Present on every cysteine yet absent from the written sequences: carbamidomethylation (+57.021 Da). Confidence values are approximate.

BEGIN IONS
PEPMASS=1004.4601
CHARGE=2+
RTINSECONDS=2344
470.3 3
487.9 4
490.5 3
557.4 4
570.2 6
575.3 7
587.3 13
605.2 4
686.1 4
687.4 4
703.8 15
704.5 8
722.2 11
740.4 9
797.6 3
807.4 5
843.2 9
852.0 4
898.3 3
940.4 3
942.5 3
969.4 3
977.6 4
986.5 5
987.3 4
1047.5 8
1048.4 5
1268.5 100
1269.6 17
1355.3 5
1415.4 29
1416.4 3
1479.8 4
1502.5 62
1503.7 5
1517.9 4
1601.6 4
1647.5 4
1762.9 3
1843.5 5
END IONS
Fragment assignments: {"b6-18": 575.3, "b7-18": 722.2, "b7": 740.4, "y15-18(2+) or y15-17(2+)": 843.2, "y15(2+)": 852.0, "y7": 898.3, "y8": 969.4, "y11": 1268.5, "y11 13C": 1269.6, "b13": 1355.3, "y12": 1415.4, "y12 13C": 1416.4, "y13": 1502.5, "y13 13C": 1503.7, "y14": 1601.6, "b15": 1647.5, "b17-18": 1843.5}
Best hit: GFTTVSFPDSANMYEDVK
Reliability: confident, 99%
Modified residues: none
Molecular formula: C89H130N20O31S
Monoisotopic mass: 2006.8932 Da
Error: +6.2 ppm
Explained intensity: 70%
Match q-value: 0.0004
From protein: Glutamine-binding periplasmic protein (glnH, A0A1F2PFG8)
Species: Acetobacterium wieringae
Measured neutral mass: 2006.906 Da

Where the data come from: The study covers Acetobacterium wieringae and Anaerotignum neopropionicum DSM 3847. The study asks how a synthetic co-culture of the carboxydotrophic acetogen Acetobacterium wieringae strain JM and the propionigenic Anaerotignum neopropionicum converts carbon monoxide into propionate. Co-cultures grown on CO with acetate were sampled for proteomics at the acetogenic phase (day 4) and at later propionigenic phases (days 11 and 15); gel lanes were cut into slices and measured separately. Proteins were digested with trypsin. Acquisition details: instrument LTQ Orbitrap, fragmentation CID. MS2 resolution: low (0.5 m/z tolerance).